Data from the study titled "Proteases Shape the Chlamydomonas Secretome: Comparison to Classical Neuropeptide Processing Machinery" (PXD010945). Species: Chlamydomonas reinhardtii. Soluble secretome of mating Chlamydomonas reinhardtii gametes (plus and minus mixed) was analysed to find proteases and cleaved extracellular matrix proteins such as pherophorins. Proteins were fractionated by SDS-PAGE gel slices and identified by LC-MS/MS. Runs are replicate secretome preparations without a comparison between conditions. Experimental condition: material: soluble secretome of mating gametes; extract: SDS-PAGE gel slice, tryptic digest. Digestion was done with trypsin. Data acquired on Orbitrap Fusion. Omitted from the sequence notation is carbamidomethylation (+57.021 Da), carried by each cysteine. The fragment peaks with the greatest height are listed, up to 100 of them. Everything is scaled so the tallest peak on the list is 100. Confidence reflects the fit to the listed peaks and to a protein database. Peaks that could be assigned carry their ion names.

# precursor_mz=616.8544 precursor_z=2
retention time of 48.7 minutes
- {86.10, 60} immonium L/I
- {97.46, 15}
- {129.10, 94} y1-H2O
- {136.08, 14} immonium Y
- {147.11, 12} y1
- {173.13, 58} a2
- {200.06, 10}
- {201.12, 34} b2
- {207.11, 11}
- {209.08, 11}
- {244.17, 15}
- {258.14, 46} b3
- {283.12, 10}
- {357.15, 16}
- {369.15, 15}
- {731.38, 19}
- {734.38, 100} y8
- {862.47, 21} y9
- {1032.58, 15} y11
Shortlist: {"SIGIKPAGAAGYK": "90%"}
Chemical formula: C56H93N15O16; Mass error: +1.4 ppm; Order taken from the database: S1-I2, P6-Y12